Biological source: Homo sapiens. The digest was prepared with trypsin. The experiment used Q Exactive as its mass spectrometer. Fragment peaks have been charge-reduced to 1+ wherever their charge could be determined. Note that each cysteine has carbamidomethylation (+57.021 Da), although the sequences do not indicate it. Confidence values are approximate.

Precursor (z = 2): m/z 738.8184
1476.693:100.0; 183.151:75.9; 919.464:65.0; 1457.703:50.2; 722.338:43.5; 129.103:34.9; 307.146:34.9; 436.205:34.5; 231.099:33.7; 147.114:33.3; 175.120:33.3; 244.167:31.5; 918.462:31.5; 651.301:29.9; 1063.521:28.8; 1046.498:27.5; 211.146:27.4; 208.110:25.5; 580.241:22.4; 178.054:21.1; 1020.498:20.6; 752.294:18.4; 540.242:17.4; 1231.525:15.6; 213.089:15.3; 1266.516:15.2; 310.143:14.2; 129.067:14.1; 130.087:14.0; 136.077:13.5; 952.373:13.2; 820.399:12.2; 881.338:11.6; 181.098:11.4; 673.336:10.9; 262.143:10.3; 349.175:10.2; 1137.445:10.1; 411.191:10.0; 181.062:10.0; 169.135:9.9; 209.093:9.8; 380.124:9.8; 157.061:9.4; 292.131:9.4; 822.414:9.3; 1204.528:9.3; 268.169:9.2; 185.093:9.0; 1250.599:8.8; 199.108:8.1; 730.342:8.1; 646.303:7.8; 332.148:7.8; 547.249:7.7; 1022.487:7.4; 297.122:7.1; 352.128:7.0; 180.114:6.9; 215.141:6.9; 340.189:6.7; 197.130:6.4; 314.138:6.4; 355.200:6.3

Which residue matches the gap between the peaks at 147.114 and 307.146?
The gap equals 160.032 and corresponds to cysteine (C) with carbamidomethylation, which has a residue mass of 160.031.

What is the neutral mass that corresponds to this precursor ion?
The calculation (m/z − 1.00728) × 2 returns 1475.622 Da.

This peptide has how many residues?
It contains 14 residues.

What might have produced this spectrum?
PLEGQAEGDSGECK
Conf.: very strong, 99%

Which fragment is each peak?
y1-18	129.103
y1-17	130.087
y1	147.114
a2	183.151
b2	211.146
y2	307.146
b3	340.189
y5	580.241
y7	752.294
y8	881.338
y9	952.373

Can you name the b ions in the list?
b2 and b3.

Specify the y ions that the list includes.
y1, y2, y5, y7, y8 and y9.